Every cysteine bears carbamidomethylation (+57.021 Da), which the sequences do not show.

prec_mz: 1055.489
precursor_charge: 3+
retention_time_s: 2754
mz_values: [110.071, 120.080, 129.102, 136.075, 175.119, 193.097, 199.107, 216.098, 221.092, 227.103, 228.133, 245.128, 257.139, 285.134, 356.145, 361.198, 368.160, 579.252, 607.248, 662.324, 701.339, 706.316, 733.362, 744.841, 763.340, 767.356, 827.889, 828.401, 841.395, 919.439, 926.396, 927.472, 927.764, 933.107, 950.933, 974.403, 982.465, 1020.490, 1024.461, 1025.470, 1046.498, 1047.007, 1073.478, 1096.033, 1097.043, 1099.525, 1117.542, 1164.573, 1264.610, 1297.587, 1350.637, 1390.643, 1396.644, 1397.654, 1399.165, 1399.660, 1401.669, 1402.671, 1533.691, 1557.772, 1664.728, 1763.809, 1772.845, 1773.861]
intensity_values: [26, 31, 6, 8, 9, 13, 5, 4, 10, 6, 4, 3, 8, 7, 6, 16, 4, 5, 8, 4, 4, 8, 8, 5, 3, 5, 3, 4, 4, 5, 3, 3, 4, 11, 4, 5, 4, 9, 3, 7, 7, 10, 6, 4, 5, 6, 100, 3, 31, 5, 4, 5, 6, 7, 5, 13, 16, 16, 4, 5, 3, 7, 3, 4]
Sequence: GYFPEENHVGYVTNGVHFPTWAATEWR 99%
Modified residues: none; Chemical formula: C148H198N38O41; Calculated mass: 3163.4577 Da; Bonds covered: 18 of 26; Measured neutral mass: 3163.445 Da; Order taken from the database: G1-Y2, E5-N7, G10-V12, T13-N14, A23-E25
Ions assigned:
175.119: y1
361.198: y2
662.324: y5
733.362: y6
919.439: y7
1020.490: y8
1117.542: y9
1264.610: y10
1401.669: y11
701.339: y11++
1557.772: y13
1772.845: y15
1046.498: y18++
1096.033: y19++
1164.573: y20++
1350.637: y23++
1399.165: y24++
933.107: y24+++
221.092: b2
368.160: b3
974.403: b8
1073.478: b9
1664.728: b15
1763.809: b16
950.933: b17++
1024.461: b18++
1099.525: y9-H2O
827.889: y14-NH3++
927.472: y16-H2O++
1390.643: y24-NH3++
193.097: a2
199.107: internal PT
216.098: internal TN
227.103: internal PE
245.128: internal FP
257.139: internal HF-CO
285.134: internal HF
356.145: internal PEE
607.248: internal PEENH
706.316: internal PEENHV
110.071: immonium H
120.080: immonium F
136.075: immonium Y
1047.007: y18++ 13C
1399.660: y24++ 13C
1402.671: y11 13C
1773.861: y15 13C

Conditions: Species of origin: Prevotella intermedia ATCC 25611 = DSM 20706. Digestion was done with trypsin. Instrument of acquisition: Orbitrap Fusion Lumos.